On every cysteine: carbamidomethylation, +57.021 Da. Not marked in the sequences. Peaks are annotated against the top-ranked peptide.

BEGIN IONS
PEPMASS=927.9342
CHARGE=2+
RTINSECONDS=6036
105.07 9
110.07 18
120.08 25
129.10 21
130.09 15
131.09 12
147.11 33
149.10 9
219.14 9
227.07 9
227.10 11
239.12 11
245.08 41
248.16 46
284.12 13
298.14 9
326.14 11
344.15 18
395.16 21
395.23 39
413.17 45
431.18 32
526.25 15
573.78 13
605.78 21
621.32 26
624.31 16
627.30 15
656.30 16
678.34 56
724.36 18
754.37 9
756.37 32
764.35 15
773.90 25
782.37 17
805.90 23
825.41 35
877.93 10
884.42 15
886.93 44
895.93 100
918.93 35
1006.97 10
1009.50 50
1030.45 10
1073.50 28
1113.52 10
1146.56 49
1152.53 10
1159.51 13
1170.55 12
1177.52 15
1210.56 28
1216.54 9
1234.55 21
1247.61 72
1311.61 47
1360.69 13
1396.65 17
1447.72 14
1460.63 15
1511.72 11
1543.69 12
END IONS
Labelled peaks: 147.11 is y1, 248.16 is y2, 395.23 is y3, 621.32 is y5, 678.34 is y6, 825.41 is y7, 1073.50 is y9, 1210.56 is y10, 605.78 is y10++, 1311.61 is y11, 656.30 is y11++, 1511.72 is y13, 756.37 is y13++, 805.90 is y14++, 245.08 is b2, 344.15 is b3, 431.18 is b4, 782.37 is b7, 1030.45 is b9, 1177.52 is b10, 1234.55 is b11, 1460.63 is b13, 129.10 is y1-H2O, 130.09 is y1-NH3, 1009.50 is y9-CH4SO, 1146.56 is y10-CH4SO, 573.78 is y10-CH4SO++, 1247.61 is y11-CH4SO, 624.31 is y11-CH4SO++, 1360.69 is y12-CH4SO, 1447.72 is y13-CH4SO, 724.36 is y13-CH4SO++, 773.90 is y14-CH4SO++, 227.07 is b2-H2O, 326.14 is b3-H2O, 413.17 is b4-H2O, 526.25 is b5-H2O, 627.30 is b6-H2O, 764.35 is b7-H2O, 1113.52 is b10-CH4SO, 1159.51 is b10-H2O, 1170.55 is b11-CH4SO, 1216.54 is b11-H2O, 754.37 is a7, 895.93 is p-CH4SO++, 918.93 is p-H2O++, 227.10 is internal-PE, 239.12 is internal-TH, 284.12 is internal-GPE, 110.07 is Imm-H, 120.08 is Imm-F
Potential peptides:
* EDVSITHM[+15.9949]TFGPEFTK [0.99]
Chemical formula: C82H123N19O28S
Precursor mass error: +1.8 ppm
Matched intensity: 87%
Cleavages seen: 12 of 15
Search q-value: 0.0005
Protein match: Prohibitin-1 (PHB1, P40961)
Organism: Saccharomyces cerevisiae
Neutral mass: 1853.854 Da
Cleavage: one end was not made by the enzyme

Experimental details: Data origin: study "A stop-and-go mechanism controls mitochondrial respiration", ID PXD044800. The material is from Saccharomyces cerevisiae. Recorded for this sample: material: mitochondria. Cleavage enzyme: trypsin. Acquired on Orbitrap Exploris 480.